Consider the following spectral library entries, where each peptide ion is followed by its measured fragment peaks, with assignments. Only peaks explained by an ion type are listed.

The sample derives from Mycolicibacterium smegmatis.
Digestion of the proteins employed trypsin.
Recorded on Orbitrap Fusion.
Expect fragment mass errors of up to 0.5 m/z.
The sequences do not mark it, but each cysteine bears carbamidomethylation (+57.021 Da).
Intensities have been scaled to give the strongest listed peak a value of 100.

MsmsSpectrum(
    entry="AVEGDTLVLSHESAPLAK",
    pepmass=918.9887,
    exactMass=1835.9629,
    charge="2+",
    masses=[129.06, 143.05, 171.16, 200.10, 218.17, 282.14, 300.29, 313.26, 331.19, 428.39, 526.97, 573.23, 586.35, 668.38, 715.44, 852.56, 910.00, 939.55, 1052.66, 1151.64],
    heights=[100, 59, 20, 21, 92, 20, 17, 17, 18, 69, 20, 34, 28, 27, 33, 39, 42, 55, 73, 18],
    assignment=["y1-H2O", "a2", "b2", "y2-H2O", "y2", "b3-H2O", "b3", "y3-H2O", "y3", "y4", "y10++", "b6", "y6", "b7-H2O", "y7", "y8", "p-H2O++", "y9", "y10", "y11"]
)
Estimated confidence: firm, 99%